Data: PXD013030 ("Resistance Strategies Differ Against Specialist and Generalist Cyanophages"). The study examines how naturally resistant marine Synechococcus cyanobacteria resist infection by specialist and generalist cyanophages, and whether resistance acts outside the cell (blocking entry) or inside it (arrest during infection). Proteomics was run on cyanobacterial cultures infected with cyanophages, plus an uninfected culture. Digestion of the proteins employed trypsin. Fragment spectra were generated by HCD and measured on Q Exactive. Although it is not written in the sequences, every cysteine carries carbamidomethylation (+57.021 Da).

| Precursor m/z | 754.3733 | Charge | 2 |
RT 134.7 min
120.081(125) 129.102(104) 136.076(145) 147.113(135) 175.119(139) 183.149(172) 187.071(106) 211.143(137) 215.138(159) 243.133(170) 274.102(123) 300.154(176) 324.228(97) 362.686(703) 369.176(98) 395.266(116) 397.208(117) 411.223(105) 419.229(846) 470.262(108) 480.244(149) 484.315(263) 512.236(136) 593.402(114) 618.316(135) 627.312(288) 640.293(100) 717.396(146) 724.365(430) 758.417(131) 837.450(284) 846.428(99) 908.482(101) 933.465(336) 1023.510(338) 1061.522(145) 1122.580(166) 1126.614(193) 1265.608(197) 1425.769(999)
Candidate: LEGFQSEVEQVSR, confident, 99%
Formula: C64H102N18O24 | Precursor mass error: +0.4 ppm | Backbone bonds with an ion: 8 of 12 | Stretches of unproven order: L1-E2, E9-S12
Peaks accounted for:
mz,ion
175.119,y1 +R
618.316,y5
717.396,y6 +V
846.428,y7 +E
933.465,y8 +S
1061.522,y9 +Q
1265.608,y11 +GF
243.133,b2 +LE
300.154,b3 +G
215.138,a2
120.081,imm(F)